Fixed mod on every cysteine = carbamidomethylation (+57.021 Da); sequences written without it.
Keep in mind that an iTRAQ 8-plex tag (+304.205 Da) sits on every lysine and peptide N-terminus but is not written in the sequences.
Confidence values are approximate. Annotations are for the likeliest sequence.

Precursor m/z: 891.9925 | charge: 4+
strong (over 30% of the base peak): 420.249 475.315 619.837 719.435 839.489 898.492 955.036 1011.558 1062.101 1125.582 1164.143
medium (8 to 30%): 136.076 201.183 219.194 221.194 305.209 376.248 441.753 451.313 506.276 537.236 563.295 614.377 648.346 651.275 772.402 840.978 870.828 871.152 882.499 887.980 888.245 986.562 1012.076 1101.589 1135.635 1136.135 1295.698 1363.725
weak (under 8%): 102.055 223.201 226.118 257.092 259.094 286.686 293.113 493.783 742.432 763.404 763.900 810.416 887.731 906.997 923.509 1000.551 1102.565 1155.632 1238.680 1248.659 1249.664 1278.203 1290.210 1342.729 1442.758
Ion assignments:
mz,ion
475.32,b2
1164.14,y14²⁺
1125.58,b7
839.49,y4
420.25,y4²⁺
1062.10,y12²⁺
955.04,y10²⁺
719.44,b4
898.49,y9²⁺
1136.14,y13²⁺ isotope
451.31,y1
136.08,imm. Y
882.50,b5
986.56,y5
376.25,b1
1295.70,b9
840.98,y8²⁺
614.38,y2
1135.64,y13²⁺
651.28,internal PFYEN
305.21,tag ion
1363.73,b18²⁺
887.98,prec-NH3⁴⁺ isotope
1101.59,y6
537.24,internal PFYE
1238.68,b8
1249.66,y7 isotope
1248.66,y7
1290.21,b17²⁺
293.11,internal YE
742.43,y3
493.78,y5²⁺
887.73,prec-NH3⁴⁺
102.06,imm. E
1155.63,y14-NH3²⁺
226.12,internal PQ
1442.76,b10
Leading candidate: AVPFYENLGFTLIDKFDFPQYK [near certain]
Elemental formula: C151[13C]21H254N35[15N]3O43
Calculated mass: 3563.9473 Da
Mass error: -1.8 ppm
Matched intensity: 72%
Backbone bonds with an ion: 18 of 21
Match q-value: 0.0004
Protein: VOC domain-containing protein (PTTT1_LOCUS13216, A0A8J9X0U3)
Taxon: Phaeodactylum tricornutum

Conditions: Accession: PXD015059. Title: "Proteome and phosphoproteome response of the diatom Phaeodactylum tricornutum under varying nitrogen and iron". Sample species: Phaeodactylum tricornutum. Sample details: material: cells. Enzymatic digestion was performed using trypsin. Acquisition instrument: LTQ Orbitrap Velos.